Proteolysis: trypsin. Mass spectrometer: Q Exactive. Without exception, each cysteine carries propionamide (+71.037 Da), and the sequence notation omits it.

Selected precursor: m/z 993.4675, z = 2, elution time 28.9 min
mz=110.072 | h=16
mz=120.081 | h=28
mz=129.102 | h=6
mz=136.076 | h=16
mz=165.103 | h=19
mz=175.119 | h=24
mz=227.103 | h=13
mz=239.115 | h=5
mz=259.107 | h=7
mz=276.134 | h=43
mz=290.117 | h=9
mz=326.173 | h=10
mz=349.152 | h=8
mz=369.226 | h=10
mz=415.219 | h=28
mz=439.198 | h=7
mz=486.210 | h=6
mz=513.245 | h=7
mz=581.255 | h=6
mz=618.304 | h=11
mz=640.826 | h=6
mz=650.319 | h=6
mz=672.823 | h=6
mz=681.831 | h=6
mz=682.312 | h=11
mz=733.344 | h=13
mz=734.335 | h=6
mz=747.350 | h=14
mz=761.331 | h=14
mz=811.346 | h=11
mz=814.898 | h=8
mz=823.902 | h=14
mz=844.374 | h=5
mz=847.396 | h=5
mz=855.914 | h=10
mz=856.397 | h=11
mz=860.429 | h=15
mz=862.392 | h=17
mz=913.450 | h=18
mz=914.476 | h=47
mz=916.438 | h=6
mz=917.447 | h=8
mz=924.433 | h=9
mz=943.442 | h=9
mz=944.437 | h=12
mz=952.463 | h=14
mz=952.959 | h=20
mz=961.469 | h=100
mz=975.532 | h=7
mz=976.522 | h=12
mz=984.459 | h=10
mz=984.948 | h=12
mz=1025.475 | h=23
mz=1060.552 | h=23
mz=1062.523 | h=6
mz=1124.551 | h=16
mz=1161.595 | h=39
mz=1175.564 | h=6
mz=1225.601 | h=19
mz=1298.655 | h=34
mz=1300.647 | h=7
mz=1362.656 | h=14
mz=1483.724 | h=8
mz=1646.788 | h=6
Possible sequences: {"FQYGQHTVTIETGMM(ox)AR": 0.50, "FQYGQHTVTIETGM(ox)MAR": 0.45}
The peaks do not settle the modification site.
Measured neutral mass: 1984.920 Da
Peaks accounted for, assuming the first:
175.119	y_1
581.255	y_5
682.312	y_6
811.346	y_7
924.433	y_8
1025.475	y_9
513.245	y_9^2
1124.551	y_10
1225.601	y_11
1362.656	y_12
681.831	y_12^2
855.914	y_15^2
276.134	b_2
439.198	b_3
761.331	b_6
862.392	b_7
961.469	b_8
1175.564	b_10
618.304	y_6-CH4SO
747.350	y_7-CH4SO
860.429	y_8-CH4SO
1060.552	y_10-CH4SO
1161.595	y_11-CH4SO
1298.655	y_12-CH4SO
672.823	y_12-H2O^2
823.902	y_15-CH4SO^2
847.396	y_15-NH3^2
259.107	b_2-NH3
844.374	b_7-H2O
943.442	b_8-H2O
944.437	b_8-NH3
733.344	a_6
984.459	precursor-H2O^2
984.948	precursor-NH3^2
239.115	int(HT)
290.117	int(TGM)
349.152	int(QYG)
486.210	int(YGQH)
110.072	immonium H
120.081	immonium F
136.076	immonium Y